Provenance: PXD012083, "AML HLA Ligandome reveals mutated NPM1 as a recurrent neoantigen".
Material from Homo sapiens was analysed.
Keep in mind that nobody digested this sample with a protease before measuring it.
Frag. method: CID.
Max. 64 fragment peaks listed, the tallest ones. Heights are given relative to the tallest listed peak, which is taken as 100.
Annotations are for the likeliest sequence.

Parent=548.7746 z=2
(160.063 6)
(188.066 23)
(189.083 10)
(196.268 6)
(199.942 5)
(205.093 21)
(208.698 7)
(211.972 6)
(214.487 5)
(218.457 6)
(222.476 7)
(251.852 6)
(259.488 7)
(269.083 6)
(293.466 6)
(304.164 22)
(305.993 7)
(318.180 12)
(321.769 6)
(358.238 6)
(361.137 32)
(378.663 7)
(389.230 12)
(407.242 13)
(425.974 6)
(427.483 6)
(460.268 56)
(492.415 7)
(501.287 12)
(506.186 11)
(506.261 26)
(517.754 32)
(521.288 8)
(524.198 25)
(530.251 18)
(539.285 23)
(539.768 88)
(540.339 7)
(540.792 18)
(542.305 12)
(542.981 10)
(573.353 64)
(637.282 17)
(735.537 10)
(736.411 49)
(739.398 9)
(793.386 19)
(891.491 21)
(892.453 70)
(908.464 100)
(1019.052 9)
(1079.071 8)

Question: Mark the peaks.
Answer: y1 = 205.09 | y2 = 304.16 | b4 = 361.14 | y3 = 460.27 | b5-H2O = 506.19 | b5 = 524.20 | precursor-H2O(2+) = 539.77 | y4 = 573.35 | b6 = 637.28 | y5 = 736.41 | b7 = 793.39 | b8 = 892.45 | y7 = 908.46

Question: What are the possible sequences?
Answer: TSGDYLRVW
Posterior probability: 99%